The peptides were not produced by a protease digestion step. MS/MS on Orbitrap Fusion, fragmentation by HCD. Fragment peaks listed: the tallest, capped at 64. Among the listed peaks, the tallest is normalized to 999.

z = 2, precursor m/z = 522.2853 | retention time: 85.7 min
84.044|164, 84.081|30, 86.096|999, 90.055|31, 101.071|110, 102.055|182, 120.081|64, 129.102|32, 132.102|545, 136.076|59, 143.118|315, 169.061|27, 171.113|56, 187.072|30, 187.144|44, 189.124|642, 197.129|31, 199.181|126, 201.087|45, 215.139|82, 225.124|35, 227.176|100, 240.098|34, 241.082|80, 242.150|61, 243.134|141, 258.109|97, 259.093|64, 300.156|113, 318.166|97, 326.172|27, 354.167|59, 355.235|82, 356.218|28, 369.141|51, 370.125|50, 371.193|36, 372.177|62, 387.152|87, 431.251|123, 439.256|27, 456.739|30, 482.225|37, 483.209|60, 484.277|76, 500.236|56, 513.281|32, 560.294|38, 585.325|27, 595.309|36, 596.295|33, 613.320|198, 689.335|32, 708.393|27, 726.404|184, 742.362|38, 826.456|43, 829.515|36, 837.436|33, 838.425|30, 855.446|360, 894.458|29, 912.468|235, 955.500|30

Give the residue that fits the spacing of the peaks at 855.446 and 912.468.
It works out to 57.022, which fits glycine (G) (residue mass 57.021).

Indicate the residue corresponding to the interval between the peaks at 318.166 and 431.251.
Observed difference: 113.085. Matching residue: leucine or isoleucine (L/I). Residue mass: 113.084.

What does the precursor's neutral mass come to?
Applying (m/z − 1.00728) × 2 yields 1042.556 Da.

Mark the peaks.
132.102	y1
189.124	y2
318.166	y3
431.251	y4
560.294	y5
689.335	y6
227.176	b2
355.235	b3
484.277	b4
613.320	b5
726.404	b6
855.446	b7
912.468	b8
171.113	y2-H2O
300.156	y3-H2O
595.309	b5-H2O
596.295	b5-NH3
708.393	b6-H2O
837.436	b7-H2O
838.425	b7-NH3
894.458	b8-H2O
199.181	a2
585.325	a5
513.281	precursor-H2O 2+
169.061	internal-EG-H2O
187.072	internal-EG
215.139	internal-EL-CO
225.124	internal-EL-H2O
240.098	internal-QE-H2O
241.082	internal-EE-H2O
242.150	internal-LQ
243.134	internal-EL
258.109	internal-QE
259.093	internal-EE
354.167	internal-EEL-H2O
369.141	internal-QEE-H2O
371.193	internal-LQE
372.177	internal-EEL
387.152	internal-QEE
500.236	internal-LQEE
84.044	immonium E-H2O
86.096	immonium L/I
101.071	immonium Q
102.055	immonium E

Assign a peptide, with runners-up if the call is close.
{"LLQEELEGL": "99%"}

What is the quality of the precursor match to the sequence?
The calculated m/z is 522.2846, so the error is +1.3 ppm.